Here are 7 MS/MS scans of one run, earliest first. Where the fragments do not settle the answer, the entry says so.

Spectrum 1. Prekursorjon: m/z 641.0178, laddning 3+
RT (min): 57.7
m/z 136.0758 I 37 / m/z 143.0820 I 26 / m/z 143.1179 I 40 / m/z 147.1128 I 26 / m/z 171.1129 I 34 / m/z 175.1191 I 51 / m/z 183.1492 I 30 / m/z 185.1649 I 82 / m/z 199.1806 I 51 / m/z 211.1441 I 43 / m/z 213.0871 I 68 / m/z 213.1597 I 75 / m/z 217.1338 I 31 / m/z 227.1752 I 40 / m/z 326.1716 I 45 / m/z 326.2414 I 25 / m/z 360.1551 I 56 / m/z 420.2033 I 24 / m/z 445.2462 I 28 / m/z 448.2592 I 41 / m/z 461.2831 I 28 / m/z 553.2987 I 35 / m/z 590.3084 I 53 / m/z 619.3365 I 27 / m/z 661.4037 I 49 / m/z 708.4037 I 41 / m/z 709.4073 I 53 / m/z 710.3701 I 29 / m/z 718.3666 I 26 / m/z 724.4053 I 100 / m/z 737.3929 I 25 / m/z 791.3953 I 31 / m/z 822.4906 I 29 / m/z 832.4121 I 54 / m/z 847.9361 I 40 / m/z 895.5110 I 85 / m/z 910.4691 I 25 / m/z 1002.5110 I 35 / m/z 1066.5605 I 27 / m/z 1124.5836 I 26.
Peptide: FPDLPLINDPSHITGKR with an M+1 precursor
Estimated probability: 0.90
Alternative assignments: none in contention
Monoisotopic mass: 1919.0265 Da | Residues whose order the peaks leave open: F1-D3, P5-L6, N8-D9, P10-I13, T14-K16
Marked peaks:
m/z 136.0758 I 37 ? / m/z 143.0820 I 26 ? / m/z 143.1179 I 40 ? / m/z 147.1128 I 26 ? / m/z 171.1129 I 34 ? / m/z 175.1191 I 51 y1 / m/z 183.1492 I 30 ? / m/z 185.1649 I 82 ? / m/z 199.1806 I 51 ? / m/z 211.1441 I 43 ? / m/z 213.0871 I 68 ? / m/z 213.1597 I 75 ? / m/z 217.1338 I 31 a2 / m/z 227.1752 I 40 ? / m/z 326.1716 I 45 int PDL / m/z 326.2414 I 25 ? / m/z 360.1551 I 56 b3 / m/z 420.2033 I 24 ? / m/z 445.2462 I 28 ? / m/z 448.2592 I 41 y8 2+ / m/z 461.2831 I 28 y4 / m/z 553.2987 I 35 int PLIND / m/z 590.3084 I 53 ? / m/z 619.3365 I 27 y11 2+ / m/z 661.4037 I 49 ? / m/z 708.4037 I 41 ? / m/z 709.4073 I 53 ? / m/z 710.3701 I 29 ? / m/z 718.3666 I 26 ? / m/z 724.4053 I 100 y13 2+ / m/z 737.3929 I 25 ? / m/z 791.3953 I 31 ? / m/z 822.4906 I 29 ? / m/z 832.4121 I 54 ? / m/z 847.9361 I 40 ? / m/z 895.5110 I 85 y8 / m/z 910.4691 I 25 ? / m/z 1002.5110 I 35 ? / m/z 1066.5605 I 27 ? / m/z 1124.5836 I 26 y10.

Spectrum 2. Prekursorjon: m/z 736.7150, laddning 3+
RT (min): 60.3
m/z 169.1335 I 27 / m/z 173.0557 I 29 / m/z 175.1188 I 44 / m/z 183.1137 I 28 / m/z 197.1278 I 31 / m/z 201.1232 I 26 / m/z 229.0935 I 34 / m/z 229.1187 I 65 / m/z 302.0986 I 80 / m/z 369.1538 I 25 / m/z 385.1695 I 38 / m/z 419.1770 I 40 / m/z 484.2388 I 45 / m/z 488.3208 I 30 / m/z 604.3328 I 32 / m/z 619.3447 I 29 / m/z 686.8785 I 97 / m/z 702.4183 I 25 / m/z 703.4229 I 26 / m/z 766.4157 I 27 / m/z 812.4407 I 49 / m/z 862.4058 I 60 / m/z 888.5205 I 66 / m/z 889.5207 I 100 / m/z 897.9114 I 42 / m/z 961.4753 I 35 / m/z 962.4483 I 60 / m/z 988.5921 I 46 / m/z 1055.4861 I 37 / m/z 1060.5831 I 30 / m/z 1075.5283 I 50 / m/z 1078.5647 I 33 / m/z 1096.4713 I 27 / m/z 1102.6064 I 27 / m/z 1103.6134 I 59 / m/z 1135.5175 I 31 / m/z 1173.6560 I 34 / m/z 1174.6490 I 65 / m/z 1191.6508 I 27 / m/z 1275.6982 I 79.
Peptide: NNSAVIGRPPENISNLIN(deam)GEV
Estimated probability: 0.60
Alternative assignments: something else 0.40
Marked peaks:
m/z 169.1335 I 27 ? / m/z 173.0557 I 29 ? / m/z 175.1188 I 44 ? / m/z 183.1137 I 28 ? / m/z 197.1278 I 31 ? / m/z 201.1232 I 26 ? / m/z 229.0935 I 34 b2 / m/z 229.1187 I 65 y2-H2O / m/z 302.0986 I 80 ? / m/z 369.1538 I 25 b4-H2O / m/z 385.1695 I 38 ? / m/z 419.1770 I 40 y4 / m/z 484.2388 I 45 ? / m/z 488.3208 I 30 ? / m/z 604.3328 I 32 ? / m/z 619.3447 I 29 ? / m/z 686.8785 I 97 ? / m/z 702.4183 I 25 ? / m/z 703.4229 I 26 ? / m/z 766.4157 I 27 ? / m/z 812.4407 I 49 b8 / m/z 862.4058 I 60 ? / m/z 888.5205 I 66 ? / m/z 889.5207 I 100 ? / m/z 897.9114 I 42 ? / m/z 961.4753 I 35 ? / m/z 962.4483 I 60 ? / m/z 988.5921 I 46 ? / m/z 1055.4861 I 37 ? / m/z 1060.5831 I 30 ? / m/z 1075.5283 I 50 ? / m/z 1078.5647 I 33 ? / m/z 1096.4713 I 27 ? / m/z 1102.6064 I 27 ? / m/z 1103.6134 I 59 ? / m/z 1135.5175 I 31 ? / m/z 1173.6560 I 34 ? / m/z 1174.6490 I 65 ? / m/z 1191.6508 I 27 ? / m/z 1275.6982 I 79 ?.

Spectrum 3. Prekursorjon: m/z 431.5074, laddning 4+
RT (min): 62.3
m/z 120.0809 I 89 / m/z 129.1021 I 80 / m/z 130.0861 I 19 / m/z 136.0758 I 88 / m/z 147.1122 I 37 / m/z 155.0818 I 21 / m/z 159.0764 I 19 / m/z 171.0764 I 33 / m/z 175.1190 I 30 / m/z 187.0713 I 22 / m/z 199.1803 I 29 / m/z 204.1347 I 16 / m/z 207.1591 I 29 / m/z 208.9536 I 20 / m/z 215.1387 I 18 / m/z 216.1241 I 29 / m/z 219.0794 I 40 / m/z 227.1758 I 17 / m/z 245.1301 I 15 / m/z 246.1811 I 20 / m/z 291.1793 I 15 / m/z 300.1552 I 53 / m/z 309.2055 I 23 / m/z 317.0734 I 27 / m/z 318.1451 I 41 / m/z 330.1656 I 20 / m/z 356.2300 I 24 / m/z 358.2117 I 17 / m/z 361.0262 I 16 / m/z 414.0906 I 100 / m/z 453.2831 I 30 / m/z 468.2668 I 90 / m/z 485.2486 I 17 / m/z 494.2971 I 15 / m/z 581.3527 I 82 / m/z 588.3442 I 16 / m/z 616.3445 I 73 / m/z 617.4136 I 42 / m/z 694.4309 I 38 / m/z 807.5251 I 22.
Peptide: KNIPYIGELLLGHVR with an M+1 precursor
Estimated probability: 0.99
Alternative assignments: none in contention
Monoisotopic mass: 1720.9988 Da | Residues whose order the peaks leave open: K1-I3, I6-E8, G12-V14
Marked peaks:
m/z 120.0809 I 89 ? / m/z 129.1021 I 80 ? / m/z 130.0861 I 19 ? / m/z 136.0758 I 88 imm(Y) / m/z 147.1122 I 37 ? / m/z 155.0818 I 21 ? / m/z 159.0764 I 19 ? / m/z 171.0764 I 33 ? / m/z 175.1190 I 30 y1 / m/z 187.0713 I 22 ? / m/z 199.1803 I 29 ? / m/z 204.1347 I 16 ? / m/z 207.1591 I 29 ? / m/z 208.9536 I 20 ? / m/z 215.1387 I 18 ? / m/z 216.1241 I 29 ? / m/z 219.0794 I 40 ? / m/z 227.1758 I 17 ? / m/z 245.1301 I 15 ? / m/z 246.1811 I 20 ? / m/z 291.1793 I 15 y5 2+ / m/z 300.1552 I 53 int IGE / m/z 309.2055 I 23 ? / m/z 317.0734 I 27 ? / m/z 318.1451 I 41 ? / m/z 330.1656 I 20 ? / m/z 356.2300 I 24 b3 / m/z 358.2117 I 17 ? / m/z 361.0262 I 16 ? / m/z 414.0906 I 100 ? / m/z 453.2831 I 30 b4 / m/z 468.2668 I 90 y4 / m/z 485.2486 I 17 ? / m/z 494.2971 I 15 ? / m/z 581.3527 I 82 y5 / m/z 588.3442 I 16 ? / m/z 616.3445 I 73 b5 / m/z 617.4136 I 42 ? / m/z 694.4309 I 38 y6 / m/z 807.5251 I 22 y7.

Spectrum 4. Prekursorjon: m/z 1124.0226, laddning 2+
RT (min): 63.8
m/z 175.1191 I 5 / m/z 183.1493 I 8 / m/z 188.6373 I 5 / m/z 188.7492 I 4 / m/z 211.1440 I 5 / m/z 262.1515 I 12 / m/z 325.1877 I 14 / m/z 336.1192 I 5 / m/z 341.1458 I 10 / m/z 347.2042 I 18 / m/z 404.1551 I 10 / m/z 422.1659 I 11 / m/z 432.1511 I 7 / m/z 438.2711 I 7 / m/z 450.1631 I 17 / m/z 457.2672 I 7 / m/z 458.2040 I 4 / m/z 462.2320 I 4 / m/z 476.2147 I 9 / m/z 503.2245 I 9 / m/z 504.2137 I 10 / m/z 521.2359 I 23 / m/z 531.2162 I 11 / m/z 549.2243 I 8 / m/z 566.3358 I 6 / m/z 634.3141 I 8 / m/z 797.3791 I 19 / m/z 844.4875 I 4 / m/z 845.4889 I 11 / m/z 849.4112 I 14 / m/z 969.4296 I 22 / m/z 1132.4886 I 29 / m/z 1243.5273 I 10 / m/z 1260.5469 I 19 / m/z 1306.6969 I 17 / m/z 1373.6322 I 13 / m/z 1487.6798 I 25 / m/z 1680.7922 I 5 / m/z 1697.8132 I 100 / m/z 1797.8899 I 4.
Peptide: GGN(deam)GYVPINLQYGDYTADTAR with an M+1 precursor
Estimated probability: 0.90
Alternative assignments: none in contention
Monoisotopic mass: 2245.0287 Da | Residues whose order the peaks leave open: G1-Y5, P7-I8, G13-D14, T16-A17, T19-A20
Marked peaks:
m/z 175.1191 I 5 y1 / m/z 183.1493 I 8 int PI-CO / m/z 188.6373 I 5 ? / m/z 188.7492 I 4 ? / m/z 211.1440 I 5 int PI / m/z 262.1515 I 12 ? / m/z 325.1877 I 14 int PIN / m/z 336.1192 I 5 int N(deam)GY / m/z 341.1458 I 10 ? / m/z 347.2042 I 18 y3 / m/z 404.1551 I 10 ? / m/z 422.1659 I 11 a5 / m/z 432.1511 I 7 b5-H2O / m/z 438.2711 I 7 int PINL / m/z 450.1631 I 17 b5 / m/z 457.2672 I 7 ? / m/z 458.2040 I 4 ? / m/z 462.2320 I 4 y4 / m/z 476.2147 I 9 ? / m/z 503.2245 I 9 ? / m/z 504.2137 I 10 ? / m/z 521.2359 I 23 a6 / m/z 531.2162 I 11 b6-H2O / m/z 549.2243 I 8 b6 / m/z 566.3358 I 6 ? / m/z 634.3141 I 8 y6 / m/z 797.3791 I 19 y7 / m/z 844.4875 I 4 ? / m/z 845.4889 I 11 ? / m/z 849.4112 I 14 y15 2+ / m/z 969.4296 I 22 y9 / m/z 1132.4886 I 29 y10 / m/z 1243.5273 I 10 y11-NH3 / m/z 1260.5469 I 19 y11 / m/z 1306.6969 I 17 ? / m/z 1373.6322 I 13 y12 / m/z 1487.6798 I 25 y13 / m/z 1680.7922 I 5 y15-NH3 / m/z 1697.8132 I 100 y15 / m/z 1797.8899 I 4 ?.

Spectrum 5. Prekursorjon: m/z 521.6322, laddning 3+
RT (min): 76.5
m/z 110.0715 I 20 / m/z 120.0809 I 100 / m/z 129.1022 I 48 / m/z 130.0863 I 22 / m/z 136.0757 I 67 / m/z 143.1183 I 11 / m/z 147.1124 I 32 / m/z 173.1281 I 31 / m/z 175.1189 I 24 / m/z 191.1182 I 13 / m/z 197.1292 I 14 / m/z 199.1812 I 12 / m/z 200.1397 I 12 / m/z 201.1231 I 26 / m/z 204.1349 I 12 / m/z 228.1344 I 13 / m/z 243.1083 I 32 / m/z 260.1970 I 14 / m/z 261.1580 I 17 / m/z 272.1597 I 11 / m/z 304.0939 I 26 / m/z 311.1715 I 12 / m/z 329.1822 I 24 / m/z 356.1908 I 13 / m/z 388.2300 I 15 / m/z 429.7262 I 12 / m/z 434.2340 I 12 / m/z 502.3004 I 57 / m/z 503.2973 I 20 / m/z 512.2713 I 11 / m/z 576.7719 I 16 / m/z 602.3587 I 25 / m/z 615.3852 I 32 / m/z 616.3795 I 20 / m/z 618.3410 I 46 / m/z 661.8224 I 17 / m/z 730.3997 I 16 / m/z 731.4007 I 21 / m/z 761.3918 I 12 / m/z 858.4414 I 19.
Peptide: LSQIFMNLIGNAIK with an M+1 precursor
Estimated probability: 0.90
Alternative assignments: none in contention
Monoisotopic mass: 1560.8698 Da | Residues whose order the peaks leave open: L1-S2, I4-L8, G10-A12
Marked peaks:
m/z 110.0715 I 20 ? / m/z 120.0809 I 100 imm(F) / m/z 129.1022 I 48 y1-H2O / m/z 130.0863 I 22 y1-NH3 / m/z 136.0757 I 67 ? / m/z 143.1183 I 11 ? / m/z 147.1124 I 32 y1 / m/z 173.1281 I 31 a2 / m/z 175.1189 I 24 ? / m/z 191.1182 I 13 ? / m/z 197.1292 I 14 ? / m/z 199.1812 I 12 ? / m/z 200.1397 I 12 ? / m/z 201.1231 I 26 b2 / m/z 204.1349 I 12 ? / m/z 228.1344 I 13 ? / m/z 243.1083 I 32 int GNA / m/z 260.1970 I 14 y2 / m/z 261.1580 I 17 ? / m/z 272.1597 I 11 ? / m/z 304.0939 I 26 ? / m/z 311.1715 I 12 b3-H2O / m/z 329.1822 I 24 b3 / m/z 356.1908 I 13 int IGNA / m/z 388.2300 I 15 ? / m/z 429.7262 I 12 ? / m/z 434.2340 I 12 ? / m/z 502.3004 I 57 y5 / m/z 503.2973 I 20 ? / m/z 512.2713 I 11 ? / m/z 576.7719 I 16 ? / m/z 602.3587 I 25 ? / m/z 615.3852 I 32 y6 / m/z 616.3795 I 20 ? / m/z 618.3410 I 46 ? / m/z 661.8224 I 17 ? / m/z 730.3997 I 16 ? / m/z 731.4007 I 21 ? / m/z 761.3918 I 12 ? / m/z 858.4414 I 19 ?.

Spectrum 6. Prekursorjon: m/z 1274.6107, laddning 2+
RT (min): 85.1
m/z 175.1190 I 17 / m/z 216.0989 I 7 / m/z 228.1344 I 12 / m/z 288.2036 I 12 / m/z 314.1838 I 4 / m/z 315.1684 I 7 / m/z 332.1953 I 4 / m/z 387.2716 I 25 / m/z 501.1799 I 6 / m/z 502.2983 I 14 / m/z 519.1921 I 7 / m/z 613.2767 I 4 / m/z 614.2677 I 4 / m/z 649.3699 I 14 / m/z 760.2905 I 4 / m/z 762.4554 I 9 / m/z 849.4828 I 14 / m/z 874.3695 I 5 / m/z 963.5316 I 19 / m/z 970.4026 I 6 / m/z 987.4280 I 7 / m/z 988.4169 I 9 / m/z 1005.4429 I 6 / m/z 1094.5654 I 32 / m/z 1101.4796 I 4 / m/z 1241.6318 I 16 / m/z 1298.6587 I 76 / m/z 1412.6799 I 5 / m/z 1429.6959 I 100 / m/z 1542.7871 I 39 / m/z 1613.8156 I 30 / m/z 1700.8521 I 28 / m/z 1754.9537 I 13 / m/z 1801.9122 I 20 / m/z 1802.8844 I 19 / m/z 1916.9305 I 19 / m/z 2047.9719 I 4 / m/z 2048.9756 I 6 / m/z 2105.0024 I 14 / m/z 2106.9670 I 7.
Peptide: INSQGMDTSAIMGFMNSLFDVIR with an M+1 precursor
Estimated probability: 0.99
Alternative assignments: none in contention
Monoisotopic mass: 2546.1968 Da | Source protein: DNA polymerase I (polA, A0ABY0USH3) | Residues whose order the peaks leave open: I1-N2
Marked peaks:
m/z 175.1190 I 17 y1 / m/z 216.0989 I 7 int SQ / m/z 228.1344 I 12 b2 / m/z 288.2036 I 12 y2 / m/z 314.1838 I 4 ? / m/z 315.1684 I 7 b3 / m/z 332.1953 I 4 ? / m/z 387.2716 I 25 y3 / m/z 501.1799 I 6 ? / m/z 502.2983 I 14 y4 / m/z 519.1921 I 7 ? / m/z 613.2767 I 4 b6-H2O / m/z 614.2677 I 4 b6-NH3 / m/z 649.3699 I 14 y5 / m/z 760.2905 I 4 ? / m/z 762.4554 I 9 y6 / m/z 849.4828 I 14 y7 / m/z 874.3695 I 5 ? / m/z 963.5316 I 19 y8 / m/z 970.4026 I 6 ? / m/z 987.4280 I 7 b10-H2O / m/z 988.4169 I 9 b10-NH3 / m/z 1005.4429 I 6 b10 / m/z 1094.5654 I 32 y9 / m/z 1101.4796 I 4 b11-NH3 / m/z 1241.6318 I 16 y10 / m/z 1298.6587 I 76 y11 / m/z 1412.6799 I 5 y12-NH3 / m/z 1429.6959 I 100 y12 / m/z 1542.7871 I 39 y13 / m/z 1613.8156 I 30 y14 / m/z 1700.8521 I 28 y15 / m/z 1754.9537 I 13 ? / m/z 1801.9122 I 20 y16 / m/z 1802.8844 I 19 ? / m/z 1916.9305 I 19 y17 / m/z 2047.9719 I 4 y18 / m/z 2048.9756 I 6 y18 isotope / m/z 2105.0024 I 14 y19 / m/z 2106.9670 I 7 ?.

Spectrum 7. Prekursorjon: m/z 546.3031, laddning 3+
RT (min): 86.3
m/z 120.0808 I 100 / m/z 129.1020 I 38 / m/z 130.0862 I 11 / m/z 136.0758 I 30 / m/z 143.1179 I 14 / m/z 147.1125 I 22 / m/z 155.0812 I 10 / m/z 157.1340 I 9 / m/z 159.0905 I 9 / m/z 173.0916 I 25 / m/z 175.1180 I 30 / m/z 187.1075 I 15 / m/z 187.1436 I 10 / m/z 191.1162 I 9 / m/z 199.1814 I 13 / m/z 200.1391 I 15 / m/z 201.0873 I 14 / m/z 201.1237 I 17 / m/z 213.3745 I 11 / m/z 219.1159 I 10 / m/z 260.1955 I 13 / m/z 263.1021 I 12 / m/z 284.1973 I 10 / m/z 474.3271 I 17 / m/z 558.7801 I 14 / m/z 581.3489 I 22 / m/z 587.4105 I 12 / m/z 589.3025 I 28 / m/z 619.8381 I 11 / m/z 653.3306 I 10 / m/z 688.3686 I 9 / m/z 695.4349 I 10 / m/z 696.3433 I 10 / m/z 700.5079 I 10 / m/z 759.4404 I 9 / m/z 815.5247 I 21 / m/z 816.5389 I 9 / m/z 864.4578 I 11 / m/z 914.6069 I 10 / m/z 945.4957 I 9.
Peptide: AESTSVM(ox)VDIITILK with an M+1 precursor
Estimated probability: 0.99
Alternative assignments: none in contention
Monoisotopic mass: 1634.8801 Da | Residues whose order the peaks leave open: A1-E2, S3-M7
Marked peaks:
m/z 120.0808 I 100 ? / m/z 129.1020 I 38 y1-H2O / m/z 130.0862 I 11 y1-NH3 / m/z 136.0758 I 30 ? / m/z 143.1179 I 14 ? / m/z 147.1125 I 22 y1 / m/z 155.0812 I 10 ? / m/z 157.1340 I 9 ? / m/z 159.0905 I 9 ? / m/z 173.0916 I 25 a2 / m/z 175.1180 I 30 ? / m/z 187.1075 I 15 ? / m/z 187.1436 I 10 y3 2+ / m/z 191.1162 I 9 ? / m/z 199.1814 I 13 ? / m/z 200.1391 I 15 ? / m/z 201.0873 I 14 b2 / m/z 201.1237 I 17 ? / m/z 213.3745 I 11 ? / m/z 219.1159 I 10 ? / m/z 260.1955 I 13 y2 / m/z 263.1021 I 12 ? / m/z 284.1973 I 10 ? / m/z 474.3271 I 17 y4 / m/z 558.7801 I 14 ? / m/z 581.3489 I 22 ? / m/z 587.4105 I 12 y5 / m/z 589.3025 I 28 ? / m/z 619.8381 I 11 ? / m/z 653.3306 I 10 ? / m/z 688.3686 I 9 ? / m/z 695.4349 I 10 ? / m/z 696.3433 I 10 ? / m/z 700.5079 I 10 y6 / m/z 759.4404 I 9 ? / m/z 815.5247 I 21 y7 / m/z 816.5389 I 9 ? / m/z 864.4578 I 11 ? / m/z 914.6069 I 10 y8 / m/z 945.4957 I 9 ?.

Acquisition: The material is from Maribacter sp. MAR_2009_72. Proteins were digested with trypsin. The peptide ions were fragmented by HCD; the mass spectrometer was Q Exactive HF.